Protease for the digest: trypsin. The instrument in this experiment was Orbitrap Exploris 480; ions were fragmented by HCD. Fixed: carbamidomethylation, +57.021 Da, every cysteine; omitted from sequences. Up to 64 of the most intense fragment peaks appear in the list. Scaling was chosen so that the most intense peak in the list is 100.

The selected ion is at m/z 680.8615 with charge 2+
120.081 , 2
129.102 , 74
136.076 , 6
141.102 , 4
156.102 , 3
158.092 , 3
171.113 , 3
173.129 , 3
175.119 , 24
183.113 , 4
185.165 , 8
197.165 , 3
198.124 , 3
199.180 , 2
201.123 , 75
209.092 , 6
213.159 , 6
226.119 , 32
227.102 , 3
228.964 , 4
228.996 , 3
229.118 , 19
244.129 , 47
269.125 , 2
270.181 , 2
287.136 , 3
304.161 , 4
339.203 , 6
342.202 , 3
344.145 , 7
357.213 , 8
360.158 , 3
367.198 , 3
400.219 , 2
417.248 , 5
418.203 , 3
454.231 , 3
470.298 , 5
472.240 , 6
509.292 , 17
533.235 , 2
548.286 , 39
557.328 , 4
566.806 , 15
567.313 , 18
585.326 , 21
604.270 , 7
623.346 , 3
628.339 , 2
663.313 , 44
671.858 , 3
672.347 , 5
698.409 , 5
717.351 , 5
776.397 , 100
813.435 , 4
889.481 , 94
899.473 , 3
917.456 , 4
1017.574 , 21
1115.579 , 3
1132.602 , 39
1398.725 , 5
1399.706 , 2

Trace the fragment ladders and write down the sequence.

The precursor sits at m/z 680.8615 with charge 2+, so the neutral mass is 1359.708 Da.

y ions: C-terminus first, starting mass water plus a proton (19.018):
y1 175.119: +156.101 = R
y2 304.161: +129.042 = E
y3 417.248: +113.087 = L/I
y4 548.286: +131.038 = M
y5 663.313: +115.027 = D
y6 776.397: +113.084 = L/I
y7 889.481: +113.084 = L/I
y8 1017.574: +128.093 = K
y9 1132.602: +115.028 = D
Last y -> MH+ (whole peptide): 228.11 = maybe D + L/I, or E + V; order not shown

b ladder, read from the N-terminal end, beginning with a proton (1.007):
b2 229.118: +228.111 = maybe D + L/I, or E + V, or M + P; order not shown
b3 344.145: +115.027 = D
b4 472.240: +128.095 = K
b5 585.326: +113.086 = L/I
b6 698.409: +113.083 = L/I
b7 813.435: +115.026 = D

Reading, N- to C-terminus: [228.111 Da]DKLLDMLER (unresolved stretches are given as masses). I and L are not distinguished.

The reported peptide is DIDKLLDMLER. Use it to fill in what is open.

The gap of 228.111 is DI, calculated 228.111.
Total: 1359.707 Da calculated, 1359.708 Da from the precursor.

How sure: 99%
Identified fragments: {"158.092": "y1-NH3+", "175.119": "y1+", "201.123": "a2+", "229.118": "b2+", "244.129": "DK internal", "287.136": "y2-NH3+", "304.161": "y2+", "342.202": "LLD internal", "344.145": "b3+", "357.213": "IDK internal", "360.158": "LDM internal", "400.219": "y3-NH3+", "417.248": "y3+", "454.231": "b4-H2O+", "470.298": "IDKL internal", "472.240": "b4+", "509.292": "y8++", "548.286": "y4+", "557.328": "a5+", "566.806": "y9++", "567.313": "b5-H2O+", "585.326": "b5+", "623.346": "y10++", "663.313": "y5+", "671.858": "precursor-H2O++", "672.347": "precursor-NH3++", "698.409": "b6+", "776.397": "y6+", "813.435": "b7+", "889.481": "y7+", "1017.574": "y8+", "1115.579": "y9-NH3+", "1132.602": "y9+"}